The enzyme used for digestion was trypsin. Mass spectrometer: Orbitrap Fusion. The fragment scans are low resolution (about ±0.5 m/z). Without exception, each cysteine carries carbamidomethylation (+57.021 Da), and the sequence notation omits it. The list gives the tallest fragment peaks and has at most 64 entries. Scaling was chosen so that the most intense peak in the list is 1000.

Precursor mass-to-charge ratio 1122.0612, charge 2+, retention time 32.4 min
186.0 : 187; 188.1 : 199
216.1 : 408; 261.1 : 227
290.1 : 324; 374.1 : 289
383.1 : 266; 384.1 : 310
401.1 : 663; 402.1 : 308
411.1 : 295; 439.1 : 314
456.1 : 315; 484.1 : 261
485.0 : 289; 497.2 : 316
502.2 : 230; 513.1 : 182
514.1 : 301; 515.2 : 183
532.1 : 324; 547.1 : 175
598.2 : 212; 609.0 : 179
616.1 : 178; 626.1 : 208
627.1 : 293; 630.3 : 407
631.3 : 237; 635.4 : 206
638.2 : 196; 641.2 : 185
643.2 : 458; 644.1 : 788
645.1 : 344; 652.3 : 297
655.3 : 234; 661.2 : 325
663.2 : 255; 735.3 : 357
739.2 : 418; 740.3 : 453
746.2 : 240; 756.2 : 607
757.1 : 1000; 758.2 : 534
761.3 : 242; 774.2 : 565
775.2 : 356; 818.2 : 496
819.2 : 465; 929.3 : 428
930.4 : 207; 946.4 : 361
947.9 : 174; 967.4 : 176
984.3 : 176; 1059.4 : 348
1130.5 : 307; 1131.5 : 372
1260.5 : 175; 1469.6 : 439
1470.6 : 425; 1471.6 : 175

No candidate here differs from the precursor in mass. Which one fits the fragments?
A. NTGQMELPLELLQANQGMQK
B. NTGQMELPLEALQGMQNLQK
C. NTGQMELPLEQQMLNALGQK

It is B, NTGQMELPLEALQGMQNLQK. How many b and y ions does each candidate match? 10 for A, 15 for B and 10 for C.

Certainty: 0.99
Peak annotations:
| m/z | ion |
|---|---|
| 757.1 | b7-NH3 |
| 644.1 | b6-NH3 |
| 401.1 | b4 |
| 756.2 | b7-H2O |
| 774.2 | b7 |
| 758.2 | b7-NH3 iso1 |
| 818.2 | y7 |
| 643.2 | b6-H2O |
| 1469.6 | y13 |
| 1470.6 | y13 iso1 |
| 216.1 | b2 |
| 630.3 | y5 |
| 946.4 | y8 |
| 735.3 | y13++ |
| 775.2 | b7 iso1 |
| 1059.4 | y9 |
| 645.1 | b6-NH3 iso1 |
| 661.2 | b6 |
| 532.1 | b5 |
| 384.1 | b4-NH3 |
| 1130.5 | y10 |
| 514.1 | b5-H2O |
| 383.1 | b4-H2O |
| 484.1 | y4-H2O |
| 761.3 | y6 |
| 746.2 | a7 |
| 502.2 | y4 |
| 188.1 | a2 |
| 984.3 | b9 |
| 967.4 | b9-NH3 |